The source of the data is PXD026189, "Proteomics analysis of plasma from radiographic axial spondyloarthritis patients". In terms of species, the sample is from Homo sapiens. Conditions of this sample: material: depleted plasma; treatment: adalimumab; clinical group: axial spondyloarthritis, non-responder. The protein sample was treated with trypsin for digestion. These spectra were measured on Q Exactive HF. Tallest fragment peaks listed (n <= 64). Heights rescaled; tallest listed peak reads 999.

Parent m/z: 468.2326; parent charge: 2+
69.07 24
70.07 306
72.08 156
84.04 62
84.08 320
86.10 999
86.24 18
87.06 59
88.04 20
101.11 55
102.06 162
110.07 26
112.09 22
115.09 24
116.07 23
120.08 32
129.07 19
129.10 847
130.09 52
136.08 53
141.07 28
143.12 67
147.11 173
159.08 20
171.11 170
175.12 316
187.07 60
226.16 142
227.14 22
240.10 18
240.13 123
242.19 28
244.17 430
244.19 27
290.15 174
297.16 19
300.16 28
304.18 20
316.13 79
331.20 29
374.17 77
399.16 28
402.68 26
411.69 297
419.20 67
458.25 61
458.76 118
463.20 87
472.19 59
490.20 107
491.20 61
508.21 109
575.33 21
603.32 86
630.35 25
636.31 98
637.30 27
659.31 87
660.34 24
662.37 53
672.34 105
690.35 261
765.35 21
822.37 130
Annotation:
y1 +R: 175.12
y2 +D: 290.15
y3 +W[Dioxidation]: 508.21
y4 +K: 636.31
y5 +E: 765.35
y6 +G: 822.37
y6(2+): 411.69
b2 +IG: 171.11
b3 +E: 300.16
y3-18: 490.20
y5-18(2+): 374.17
a2: 143.12
imm. E-18: 84.04
imm. K-17: 84.08
imm. L/I: 86.10
imm. D: 88.04
imm. K: 101.11
imm. E: 102.06
imm. R-17: 112.09
Rank 1: IGEKW[Dioxidation]DR
Confidence: probable, 90%
Modifications: dioxidation on W5; Elemental formula: C40H62N12O14; Share of listed intensity explained: 44%; Bonds covered: 6 of 6; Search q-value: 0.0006; Neutral mass: 934.451 Da; Order not fixed by the main ion series: none